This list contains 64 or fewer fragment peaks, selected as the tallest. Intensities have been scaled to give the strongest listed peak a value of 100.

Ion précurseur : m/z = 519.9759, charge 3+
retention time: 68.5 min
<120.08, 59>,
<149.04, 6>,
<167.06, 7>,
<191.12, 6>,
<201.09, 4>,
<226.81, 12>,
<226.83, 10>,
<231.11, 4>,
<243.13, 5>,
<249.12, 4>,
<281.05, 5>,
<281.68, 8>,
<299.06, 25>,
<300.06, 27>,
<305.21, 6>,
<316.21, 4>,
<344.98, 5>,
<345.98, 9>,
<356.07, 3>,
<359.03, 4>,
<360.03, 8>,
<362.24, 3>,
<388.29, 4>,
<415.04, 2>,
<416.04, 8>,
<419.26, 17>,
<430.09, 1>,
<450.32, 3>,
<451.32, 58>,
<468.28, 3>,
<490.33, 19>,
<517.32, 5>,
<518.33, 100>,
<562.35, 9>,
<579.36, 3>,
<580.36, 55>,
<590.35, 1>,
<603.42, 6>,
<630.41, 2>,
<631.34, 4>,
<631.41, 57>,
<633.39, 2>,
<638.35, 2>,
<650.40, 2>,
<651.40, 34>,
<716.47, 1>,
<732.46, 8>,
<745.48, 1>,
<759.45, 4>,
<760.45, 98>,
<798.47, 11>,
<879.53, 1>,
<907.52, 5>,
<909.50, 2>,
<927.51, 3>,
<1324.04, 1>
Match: (tmtpro)-GGVIEFAEK(tmtpro)
Conf.: 0.99
Mods: a TMTpro tag on the N-terminus and a TMTpro tag on K9
Elemental formula: C59[13C]14H118N12[15N]4O20
Theoretical neutral mass: 1556.9059 Da
Precursor error: -0.0 ppm
Intensity explained: 75%
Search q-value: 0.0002
Precursor neutral mass: 1556.906 Da
Fragment assignments:
<120.08, 59> [immonium F],
<149.04, 6> [unassigned],
<167.06, 7> [unassigned],
<191.12, 6> [unassigned],
<201.09, 4> [AE internal],
<226.81, 12> [unassigned],
<226.83, 10> [unassigned],
<231.11, 4> [unassigned],
<243.13, 5> [IE internal],
<249.12, 4> [unassigned],
<281.05, 5> [unassigned],
<281.68, 8> [y2-H2O^2+],
<299.06, 25> [unassigned],
<300.06, 27> [unassigned],
<305.21, 6> [whole tag],
<316.21, 4> [unassigned],
<344.98, 5> [unassigned],
<345.98, 9> [unassigned],
<356.07, 3> [unassigned],
<359.03, 4> [unassigned],
<360.03, 8> [unassigned],
<362.24, 3> [b1],
<388.29, 4> [unassigned],
<415.04, 2> [unassigned],
<416.04, 8> [unassigned],
<419.26, 17> [b2],
<430.09, 1> [unassigned],
<450.32, 3> [unassigned],
<451.32, 58> [y1],
<468.28, 3> [unassigned],
<490.33, 19> [a3],
<517.32, 5> [unassigned],
<518.33, 100> [b3],
<562.35, 9> [y2-H2O],
<579.36, 3> [unassigned],
<580.36, 55> [y2],
<590.35, 1> [unassigned],
<603.42, 6> [a4],
<630.41, 2> [unassigned],
<631.34, 4> [unassigned],
<631.41, 57> [b4],
<633.39, 2> [y3-H2O],
<638.35, 2> [unassigned],
<650.40, 2> [unassigned],
<651.40, 34> [y3],
<716.47, 1> [unassigned],
<732.46, 8> [a5],
<745.48, 1> [unassigned],
<759.45, 4> [unassigned],
<760.45, 98> [b5],
<798.47, 11> [y4],
<879.53, 1> [a6],
<907.52, 5> [b6],
<909.50, 2> [y5-H2O],
<927.51, 3> [y5],
<1324.04, 1> [unassigned]

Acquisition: Protein digestion was performed with trypsin. MS used: Orbitrap Fusion Lumos.